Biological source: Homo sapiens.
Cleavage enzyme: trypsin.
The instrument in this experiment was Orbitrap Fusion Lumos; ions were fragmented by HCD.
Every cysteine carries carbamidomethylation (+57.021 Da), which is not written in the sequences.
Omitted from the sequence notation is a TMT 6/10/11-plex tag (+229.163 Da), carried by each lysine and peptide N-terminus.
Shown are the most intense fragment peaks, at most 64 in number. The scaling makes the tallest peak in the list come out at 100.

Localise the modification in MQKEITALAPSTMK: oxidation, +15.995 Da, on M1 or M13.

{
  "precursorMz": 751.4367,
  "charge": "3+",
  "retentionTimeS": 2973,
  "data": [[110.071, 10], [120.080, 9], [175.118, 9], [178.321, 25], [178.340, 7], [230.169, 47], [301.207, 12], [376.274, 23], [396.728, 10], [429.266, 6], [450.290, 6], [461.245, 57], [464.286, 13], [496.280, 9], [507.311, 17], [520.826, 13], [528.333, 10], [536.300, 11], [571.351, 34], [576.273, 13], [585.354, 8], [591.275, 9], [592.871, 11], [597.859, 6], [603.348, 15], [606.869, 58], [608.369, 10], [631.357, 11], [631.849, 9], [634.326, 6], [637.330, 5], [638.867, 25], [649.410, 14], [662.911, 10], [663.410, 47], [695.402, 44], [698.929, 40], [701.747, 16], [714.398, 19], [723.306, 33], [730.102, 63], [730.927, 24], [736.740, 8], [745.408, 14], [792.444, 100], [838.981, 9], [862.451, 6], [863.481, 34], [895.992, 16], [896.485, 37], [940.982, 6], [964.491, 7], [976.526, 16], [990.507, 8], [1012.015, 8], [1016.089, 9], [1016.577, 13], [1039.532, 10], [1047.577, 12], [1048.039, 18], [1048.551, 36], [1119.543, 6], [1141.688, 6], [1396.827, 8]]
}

So it is M1: M(ox)QKEITALAPSTMK. Putting the modification on M1 matches b7 2+ at 638.867, y5 at 792.444 and y6 at 863.481; putting it on M13 does not.

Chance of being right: 99%
Peak identities: y1 = 376.274, y2 = 507.311, y5 = 792.444, y5 2+ = 396.728, y6 = 863.481, b4 2+ = 496.280, b6 2+ = 603.348, b7 2+ = 638.867, b9 2+ = 730.927, b6-CH4SO = 1141.688, p-CH4SO 3+ = 730.102, whole tag = 230.169